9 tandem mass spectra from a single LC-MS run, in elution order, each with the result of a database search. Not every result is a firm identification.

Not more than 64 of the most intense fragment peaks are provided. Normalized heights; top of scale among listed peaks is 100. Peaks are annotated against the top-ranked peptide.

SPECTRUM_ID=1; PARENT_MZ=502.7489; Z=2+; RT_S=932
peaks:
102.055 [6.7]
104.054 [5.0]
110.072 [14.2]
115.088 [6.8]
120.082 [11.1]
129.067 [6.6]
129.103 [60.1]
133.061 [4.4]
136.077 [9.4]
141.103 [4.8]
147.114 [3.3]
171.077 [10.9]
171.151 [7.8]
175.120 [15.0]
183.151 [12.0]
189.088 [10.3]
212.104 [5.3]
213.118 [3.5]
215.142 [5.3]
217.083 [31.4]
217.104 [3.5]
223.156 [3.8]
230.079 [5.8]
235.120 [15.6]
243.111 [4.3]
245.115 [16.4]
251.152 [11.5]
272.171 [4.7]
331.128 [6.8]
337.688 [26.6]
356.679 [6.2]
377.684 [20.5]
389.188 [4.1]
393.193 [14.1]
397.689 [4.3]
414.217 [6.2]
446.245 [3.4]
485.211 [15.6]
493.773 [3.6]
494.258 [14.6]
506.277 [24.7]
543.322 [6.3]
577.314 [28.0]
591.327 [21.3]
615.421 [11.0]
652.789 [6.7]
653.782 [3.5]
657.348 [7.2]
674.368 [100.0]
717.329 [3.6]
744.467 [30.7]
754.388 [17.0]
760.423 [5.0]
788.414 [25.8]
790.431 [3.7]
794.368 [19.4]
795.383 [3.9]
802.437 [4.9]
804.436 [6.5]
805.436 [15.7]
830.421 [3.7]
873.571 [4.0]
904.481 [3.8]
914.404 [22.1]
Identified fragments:
Imm-M	104.054
a2	189.088
b2	217.083
b3	331.128
y6 2+	337.688
y3	393.193
y4	506.277
y5	577.314
y6-NH3	657.348
y6	674.368
y7	788.414
Peptide matches:
1. TDNPAISRM (confidence 0.99)
Mods: none; Explained intensity: 35%; Observed mass: 1003.483 Da

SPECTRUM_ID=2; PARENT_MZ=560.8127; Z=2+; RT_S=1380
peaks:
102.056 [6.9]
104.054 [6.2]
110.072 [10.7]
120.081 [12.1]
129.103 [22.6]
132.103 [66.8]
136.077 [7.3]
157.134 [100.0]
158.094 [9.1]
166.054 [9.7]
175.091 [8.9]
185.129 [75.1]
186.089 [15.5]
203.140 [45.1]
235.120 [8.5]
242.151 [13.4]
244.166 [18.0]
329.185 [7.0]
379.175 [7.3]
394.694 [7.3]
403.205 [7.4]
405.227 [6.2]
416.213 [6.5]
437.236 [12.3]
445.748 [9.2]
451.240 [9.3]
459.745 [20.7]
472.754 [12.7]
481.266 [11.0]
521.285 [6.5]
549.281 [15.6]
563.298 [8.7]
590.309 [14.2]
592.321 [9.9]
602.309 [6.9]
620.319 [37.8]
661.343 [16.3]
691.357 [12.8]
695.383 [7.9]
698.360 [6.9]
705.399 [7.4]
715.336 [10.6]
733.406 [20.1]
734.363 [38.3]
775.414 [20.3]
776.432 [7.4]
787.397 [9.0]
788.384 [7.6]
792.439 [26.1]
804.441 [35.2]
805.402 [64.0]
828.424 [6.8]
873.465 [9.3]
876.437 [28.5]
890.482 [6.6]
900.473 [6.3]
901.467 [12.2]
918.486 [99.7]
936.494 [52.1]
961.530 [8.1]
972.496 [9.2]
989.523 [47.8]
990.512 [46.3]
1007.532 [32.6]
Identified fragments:
Imm-H	110.072
y1	132.103
a2	157.134
AN-CO internal	158.094
b2	185.129
AN internal	186.089
y2	203.140
PH internal	235.120
b3	242.151
b4	329.185
GSPH internal	379.175
PHGL internal	405.227
b10 2+	459.745
b6	563.298
PHGLAN internal	590.309
a7	592.321
b7-H2O	602.309
b7	620.319
y7	695.383
b8	733.406
y8-NH3	775.414
y8	792.439
b9	804.441
b10-H2O	900.473
b10	918.486
y10	936.494
a11	961.530
b11-NH3	972.496
b11	989.523
y11-NH3	990.512
y11	1007.532
Peptide matches:
1. LAGSPHGLANAL (confidence 0.99)
Mods: none; Explained intensity: 67%; Observed mass: 1119.611 Da

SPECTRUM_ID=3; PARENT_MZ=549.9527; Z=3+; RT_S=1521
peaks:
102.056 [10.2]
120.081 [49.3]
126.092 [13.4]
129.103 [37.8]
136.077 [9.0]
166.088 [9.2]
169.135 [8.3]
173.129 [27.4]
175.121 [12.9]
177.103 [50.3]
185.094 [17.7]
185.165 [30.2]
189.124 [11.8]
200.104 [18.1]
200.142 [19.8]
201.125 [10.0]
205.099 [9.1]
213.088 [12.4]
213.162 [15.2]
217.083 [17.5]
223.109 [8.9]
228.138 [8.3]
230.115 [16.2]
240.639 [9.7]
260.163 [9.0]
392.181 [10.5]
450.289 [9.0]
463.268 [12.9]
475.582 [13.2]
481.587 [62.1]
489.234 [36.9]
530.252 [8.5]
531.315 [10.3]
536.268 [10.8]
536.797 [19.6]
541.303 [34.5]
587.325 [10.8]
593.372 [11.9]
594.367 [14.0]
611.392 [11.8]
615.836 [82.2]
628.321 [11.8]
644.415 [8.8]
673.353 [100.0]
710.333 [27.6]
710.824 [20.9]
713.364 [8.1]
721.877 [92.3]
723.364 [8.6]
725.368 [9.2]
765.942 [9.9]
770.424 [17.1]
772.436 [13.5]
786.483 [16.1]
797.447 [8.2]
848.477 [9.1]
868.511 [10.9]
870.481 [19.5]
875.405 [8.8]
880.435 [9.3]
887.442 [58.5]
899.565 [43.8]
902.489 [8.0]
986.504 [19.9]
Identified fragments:
Imm-E	102.056
Imm-F	120.081
y1	175.121
a2	177.103
b2	205.099
y8 2+	463.268
y13 3+	481.587
y9 2+	536.797
y10 2+	587.325
y11 2+	615.836
y12 2+	673.353
y13-NH3 2+	713.364
y13 2+	721.877
y7	868.511
Peptide matches:
1. GFPDGTFGPERPLTR isolated at M+1 (confidence 0.99)
Mods: none; Explained intensity: 40%; Observed mass: 1646.836 Da (M+1 peak)

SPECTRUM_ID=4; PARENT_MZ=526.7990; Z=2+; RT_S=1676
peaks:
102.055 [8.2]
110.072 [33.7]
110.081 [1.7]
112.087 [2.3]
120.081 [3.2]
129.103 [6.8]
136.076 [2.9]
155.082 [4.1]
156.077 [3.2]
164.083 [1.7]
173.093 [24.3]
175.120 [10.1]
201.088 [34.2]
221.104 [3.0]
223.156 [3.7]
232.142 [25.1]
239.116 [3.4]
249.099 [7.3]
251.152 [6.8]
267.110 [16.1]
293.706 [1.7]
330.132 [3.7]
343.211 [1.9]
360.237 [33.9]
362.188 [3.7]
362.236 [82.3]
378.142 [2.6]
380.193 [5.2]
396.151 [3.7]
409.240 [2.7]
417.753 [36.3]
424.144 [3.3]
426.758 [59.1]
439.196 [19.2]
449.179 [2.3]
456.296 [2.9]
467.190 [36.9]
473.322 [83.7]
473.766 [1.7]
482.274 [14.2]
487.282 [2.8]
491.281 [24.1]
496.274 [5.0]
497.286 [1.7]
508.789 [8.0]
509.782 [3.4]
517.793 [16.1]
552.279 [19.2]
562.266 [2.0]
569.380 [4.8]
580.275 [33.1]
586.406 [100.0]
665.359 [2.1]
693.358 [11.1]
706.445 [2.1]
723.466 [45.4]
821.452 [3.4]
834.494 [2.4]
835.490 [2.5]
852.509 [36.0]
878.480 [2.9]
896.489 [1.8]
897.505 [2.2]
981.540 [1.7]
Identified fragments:
Imm-E	102.055
Imm-H	110.072
Imm-R-NH3	112.087
a2	173.093
y1	175.120
b2	201.088
HL-CO internal	223.156
y2	232.142
EH-CO internal	239.116
EH-H2O internal	249.099
HL internal	251.152
EH internal	267.110
y5 2+	293.706
b3	330.132
y3-NH3	343.211
y3	360.237
y6 2+	362.236
EEH-H2O internal	378.142
EHL internal	380.193
EEH internal	396.151
y7-H2O 2+	417.753
y7 2+	426.758
a4	439.196
b4-H2O	449.179
y4-NH3	456.296
b4	467.190
y4	473.322
y8-H2O 2+	482.274
y8 2+	491.281
p-H2O 2+	517.793
a5	552.279
b5-H2O	562.266
y5-NH3	569.380
b5	580.275
y5	586.406
b6	693.358
y6-NH3	706.445
y6	723.466
b7	821.452
y7-H2O	834.494
y7-NH3	835.490
y7	852.509
b8	878.480
Peptide matches:
1. AEEHLLKGR (confidence 0.99)
Mods: none; Explained intensity: 93%; Observed mass: 1051.583 Da

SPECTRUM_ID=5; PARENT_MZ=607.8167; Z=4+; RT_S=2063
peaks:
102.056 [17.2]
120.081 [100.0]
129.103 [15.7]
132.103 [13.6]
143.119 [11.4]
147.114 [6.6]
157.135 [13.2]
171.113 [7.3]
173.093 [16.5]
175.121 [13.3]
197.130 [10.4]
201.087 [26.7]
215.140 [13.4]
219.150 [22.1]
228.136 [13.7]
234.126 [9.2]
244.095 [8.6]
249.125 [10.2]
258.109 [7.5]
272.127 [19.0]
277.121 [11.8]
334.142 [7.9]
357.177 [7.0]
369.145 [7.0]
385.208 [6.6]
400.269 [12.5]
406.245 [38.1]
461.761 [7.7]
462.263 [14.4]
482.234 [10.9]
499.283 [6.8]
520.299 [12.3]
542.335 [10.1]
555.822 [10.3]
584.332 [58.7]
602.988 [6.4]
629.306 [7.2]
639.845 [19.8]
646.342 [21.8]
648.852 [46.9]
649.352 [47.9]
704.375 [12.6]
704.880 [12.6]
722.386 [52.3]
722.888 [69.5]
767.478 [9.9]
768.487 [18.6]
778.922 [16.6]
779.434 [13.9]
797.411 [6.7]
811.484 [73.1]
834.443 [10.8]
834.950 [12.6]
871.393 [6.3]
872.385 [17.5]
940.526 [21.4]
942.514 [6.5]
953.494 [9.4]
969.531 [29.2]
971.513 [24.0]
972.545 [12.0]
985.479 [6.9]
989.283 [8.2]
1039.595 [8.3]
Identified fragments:
Imm-E	102.056
Imm-F	120.081
AV-CO internal	143.119
AV internal	171.113
a2	173.093
y1	175.121
b2	201.087
IN internal	228.136
FE-CO internal	249.125
EGA internal	258.109
b3	272.127
FE internal	277.121
FEG internal	334.142
EGAV internal	357.177
b4	385.208
y3	400.269
y7 2+	406.245
y8-H2O 2+	461.761
b5-NH3	482.234
y9 2+	520.299
y10 2+	555.822
y11 2+	584.332
b6-NH3	629.306
y12-H2O 2+	639.845
y12 2+	648.852
y12 2+ iso1	649.352
y13 2+	722.386
y13 2+ iso1	722.888
y14 2+	778.922
y7	811.484
y15 2+	834.443
y15 2+ iso1	834.950
b8	872.385
y8	940.526
b9	985.479
y9	1039.595
Peptide matches:
1. AEAINFDQ(-17.03)IFEGAVEPGKEPKR (confidence 0.35)
Observed mass: 2427.238 Da

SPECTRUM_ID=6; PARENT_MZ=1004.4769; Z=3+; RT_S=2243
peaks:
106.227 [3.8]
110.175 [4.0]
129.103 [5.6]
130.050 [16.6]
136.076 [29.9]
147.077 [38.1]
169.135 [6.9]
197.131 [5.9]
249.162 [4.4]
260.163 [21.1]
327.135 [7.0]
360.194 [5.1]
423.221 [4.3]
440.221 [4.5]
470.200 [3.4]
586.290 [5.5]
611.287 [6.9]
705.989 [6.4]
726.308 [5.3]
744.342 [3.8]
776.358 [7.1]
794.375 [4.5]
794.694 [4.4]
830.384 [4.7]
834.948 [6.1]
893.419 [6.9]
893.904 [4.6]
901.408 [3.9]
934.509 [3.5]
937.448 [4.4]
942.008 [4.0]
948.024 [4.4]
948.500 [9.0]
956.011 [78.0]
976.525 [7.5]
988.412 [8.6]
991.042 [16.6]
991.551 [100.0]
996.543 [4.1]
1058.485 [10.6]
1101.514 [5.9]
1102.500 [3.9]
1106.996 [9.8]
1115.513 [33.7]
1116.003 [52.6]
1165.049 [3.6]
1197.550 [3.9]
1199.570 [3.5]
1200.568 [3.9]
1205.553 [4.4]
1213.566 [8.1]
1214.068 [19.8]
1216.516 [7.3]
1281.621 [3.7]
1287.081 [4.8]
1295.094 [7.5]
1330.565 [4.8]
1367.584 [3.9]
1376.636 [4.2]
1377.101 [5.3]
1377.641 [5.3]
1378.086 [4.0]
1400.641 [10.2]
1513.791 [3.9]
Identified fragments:
y1-NH3	130.050
Imm-Y	136.076
y1	147.077
y2	260.163
PVY internal	360.194
y3	423.221
YYI internal	440.221
y4	586.290
b6	611.287
b7	726.308
b16 2+	893.419
b9	988.412
b19 2+	1058.485
b20-NH3 2+	1106.996
b20 2+	1115.513
b22 2+	1213.566
b22 2+ iso1	1214.068
b11	1216.516
b23 2+	1295.094
b24 2+	1376.636
b13	1400.641
Peptide matches:
1. SADSHLDFDLDLAKEQSNENPVYYIQ (confidence 0.90)
Mods: none; Explained intensity: 38%; Observed mass: 3010.409 Da

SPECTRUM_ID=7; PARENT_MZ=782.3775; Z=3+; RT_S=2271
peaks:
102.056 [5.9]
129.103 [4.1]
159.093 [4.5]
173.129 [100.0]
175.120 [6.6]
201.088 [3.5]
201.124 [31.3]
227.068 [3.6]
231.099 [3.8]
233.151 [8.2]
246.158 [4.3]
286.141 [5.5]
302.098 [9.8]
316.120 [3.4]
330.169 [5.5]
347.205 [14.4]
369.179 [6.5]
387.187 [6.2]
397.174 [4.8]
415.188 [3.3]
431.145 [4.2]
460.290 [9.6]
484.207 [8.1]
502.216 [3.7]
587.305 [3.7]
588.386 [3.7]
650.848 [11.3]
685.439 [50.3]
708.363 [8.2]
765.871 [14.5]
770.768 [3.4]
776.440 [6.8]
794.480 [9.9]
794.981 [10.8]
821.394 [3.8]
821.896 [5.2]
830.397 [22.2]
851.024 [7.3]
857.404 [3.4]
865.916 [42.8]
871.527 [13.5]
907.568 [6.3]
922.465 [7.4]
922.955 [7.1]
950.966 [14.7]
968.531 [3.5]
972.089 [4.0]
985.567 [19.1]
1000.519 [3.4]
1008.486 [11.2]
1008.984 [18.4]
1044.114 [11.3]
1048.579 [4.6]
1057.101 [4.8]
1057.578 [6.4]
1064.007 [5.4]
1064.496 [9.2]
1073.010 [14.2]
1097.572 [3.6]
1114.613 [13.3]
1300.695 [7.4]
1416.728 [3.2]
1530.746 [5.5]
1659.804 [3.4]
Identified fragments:
Imm-E	102.056
Imm-W	159.093
a2	173.129
y1	175.120
AE internal	201.088
b2	201.124
y2	246.158
DGL internal	286.141
EDG internal	302.098
b3	330.169
y3	347.205
IEDG internal	415.188
AEDD internal	431.145
y4	460.290
b5-H2O	484.207
b5	502.216
y5	588.386
y10 2+	650.848
y6	685.439
y11 2+	708.363
y12 2+	765.871
y13-H2O 2+	821.394
y13-NH3 2+	821.896
y13 2+	830.397
y14-NH3 2+	857.404
y14 2+	865.916
y7	871.527
y15 2+	922.465
y16 2+	950.966
y8-NH3	968.531
y8	985.567
y17 2+	1008.486
y17 2+ iso1	1008.984
y18-H2O 2+	1064.007
y18-NH3 2+	1064.496
y18 2+	1073.010
y9-NH3	1097.572
y9	1114.613
y10	1300.695
y12	1530.746
y13	1659.804
Peptide matches:
1. SIEDGLAEDDWENWPKLTAR (confidence 0.99)
Mods: none; Explained intensity: 80%; Observed mass: 2344.111 Da

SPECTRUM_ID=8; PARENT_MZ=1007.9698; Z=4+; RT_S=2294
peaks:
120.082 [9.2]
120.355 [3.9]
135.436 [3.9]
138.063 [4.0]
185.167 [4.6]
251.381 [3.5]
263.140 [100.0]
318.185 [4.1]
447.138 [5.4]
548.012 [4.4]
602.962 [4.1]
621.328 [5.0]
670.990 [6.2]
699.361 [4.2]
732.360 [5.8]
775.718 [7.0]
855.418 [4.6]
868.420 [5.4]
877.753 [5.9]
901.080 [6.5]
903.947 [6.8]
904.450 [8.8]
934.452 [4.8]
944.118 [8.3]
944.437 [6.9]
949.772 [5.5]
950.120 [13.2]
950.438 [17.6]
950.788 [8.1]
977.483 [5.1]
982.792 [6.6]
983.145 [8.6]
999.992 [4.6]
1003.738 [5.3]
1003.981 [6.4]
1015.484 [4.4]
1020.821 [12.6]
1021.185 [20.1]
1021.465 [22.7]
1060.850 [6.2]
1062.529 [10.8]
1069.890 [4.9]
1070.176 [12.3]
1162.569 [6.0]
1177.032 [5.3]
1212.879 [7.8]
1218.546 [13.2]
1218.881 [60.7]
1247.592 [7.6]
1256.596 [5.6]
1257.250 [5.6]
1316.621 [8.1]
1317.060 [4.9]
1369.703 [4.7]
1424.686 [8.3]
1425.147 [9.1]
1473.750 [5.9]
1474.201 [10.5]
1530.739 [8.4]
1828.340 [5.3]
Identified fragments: none
Peptide matches: not identified
Observed mass: 4027.850 Da

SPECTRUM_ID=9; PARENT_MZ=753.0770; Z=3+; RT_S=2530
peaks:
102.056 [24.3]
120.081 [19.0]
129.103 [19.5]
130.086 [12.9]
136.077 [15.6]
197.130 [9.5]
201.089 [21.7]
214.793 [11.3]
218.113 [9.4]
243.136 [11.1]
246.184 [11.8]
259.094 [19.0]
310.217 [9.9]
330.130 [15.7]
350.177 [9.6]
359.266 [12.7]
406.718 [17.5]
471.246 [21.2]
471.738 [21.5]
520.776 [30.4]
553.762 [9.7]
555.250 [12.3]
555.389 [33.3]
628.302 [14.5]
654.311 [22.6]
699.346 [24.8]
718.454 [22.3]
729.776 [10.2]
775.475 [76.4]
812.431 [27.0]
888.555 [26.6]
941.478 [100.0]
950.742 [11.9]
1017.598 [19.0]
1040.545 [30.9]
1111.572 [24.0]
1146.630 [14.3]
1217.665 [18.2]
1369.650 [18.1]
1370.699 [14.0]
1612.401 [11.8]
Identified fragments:
Imm-E	102.056
y1-H2O	129.103
y1-NH3	130.086
Imm-Y	136.077
PV internal	197.130
EA internal	201.089
LE internal	243.136
y2	246.184
EE internal	259.094
PVL internal	310.217
AEE internal	330.130
b6 2+	350.177
y3	359.266
b7 2+	406.718
b8 2+	471.246
b9 2+	520.776
y5	555.389
b5	628.302
b6	699.346
y6	718.454
y7	775.475
b7	812.431
y8	888.555
b8	941.478
y9	1017.598
b9	1040.545
b10	1111.572
y10	1146.630
y11	1217.665
b12	1369.650
Peptide matches:
1. RDVQEALEVAEEIGYPVLVK (confidence 0.99)
Mods: none; Explained intensity: 82%; Observed mass: 2256.209 Da

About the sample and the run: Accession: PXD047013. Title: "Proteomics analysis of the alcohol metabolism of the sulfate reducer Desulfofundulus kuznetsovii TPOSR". The sample comes from Desulfofundulus sp. TPOSR. The sample: strain: TPOSR (DSM 110707); genome: GCF_011393055.1; material: cells; treatment: methanol (20 mM) as electron donor; time: mid-exponential phase. The protease used was trypsin. For these measurements the instrument was Orbitrap Exploris 480 and fragmentation was done by HCD.